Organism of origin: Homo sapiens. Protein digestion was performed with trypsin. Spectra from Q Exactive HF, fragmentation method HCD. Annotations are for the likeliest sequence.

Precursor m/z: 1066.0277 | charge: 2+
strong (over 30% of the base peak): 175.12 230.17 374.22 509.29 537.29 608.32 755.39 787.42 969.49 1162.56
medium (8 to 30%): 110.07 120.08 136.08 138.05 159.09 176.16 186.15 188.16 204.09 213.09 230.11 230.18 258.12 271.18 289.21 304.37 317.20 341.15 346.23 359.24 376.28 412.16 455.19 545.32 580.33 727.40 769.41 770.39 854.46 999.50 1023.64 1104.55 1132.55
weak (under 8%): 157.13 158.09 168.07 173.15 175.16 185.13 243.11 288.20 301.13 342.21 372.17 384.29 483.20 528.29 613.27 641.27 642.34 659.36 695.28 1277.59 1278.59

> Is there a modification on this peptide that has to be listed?
The answer is yes: a TMT 6/10/11-plex tag on the N-terminus.

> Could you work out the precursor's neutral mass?
By the relation M = (m/z − 1.00728) × 2, M is 2130.041 Da.

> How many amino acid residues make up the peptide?
16 residues long.

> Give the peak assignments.
y1 at 175.12 | y2 at 288.20 | y3 at 359.24 | y4 at 545.32 | y5 at 659.36 | y6 at 787.42 | y8 at 999.50 | y9 at 1162.56 | y10 at 1277.59 | b1 at 317.20 | b2 at 374.22 | b3 at 537.29 | b4 at 608.32 | b5 at 755.39 | b6 at 854.46 | b7 at 969.49 | b8 at 1132.55 | y1-NH3 at 158.09 | y2-NH3 at 271.18 | y3-NH3 at 342.21 | y4-NH3 at 528.29 | y5-NH3 at 642.34 | y6-NH3 at 770.39 | a1 at 289.21 | a2 at 346.23 | a3 at 509.29 | a4 at 580.33 | a5 at 727.40 | a8 at 1104.55 | int AI-CO at 157.13 | int AI at 185.13 | int PD at 213.09 | int QN at 243.11 | int WA at 258.12 | int NW at 301.13 | int PDQ at 341.15 | int NWA at 372.17 | int PDQN at 455.19 | int PDQNW at 641.27 | imm(F) at 120.08 | imm(Y) at 136.08 | imm(W) at 159.09 | intact tag at 230.17 | y10 iso1 at 1278.59

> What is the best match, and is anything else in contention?
[TMT6plex]-SGYAFVDYPDQNWAIR, confident

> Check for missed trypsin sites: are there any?
None present.

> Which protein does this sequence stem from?
Insulin-like growth factor 2 mRNA-binding protein 2 (IGF2BP2, Q9Y6M1), residues 38 to 53.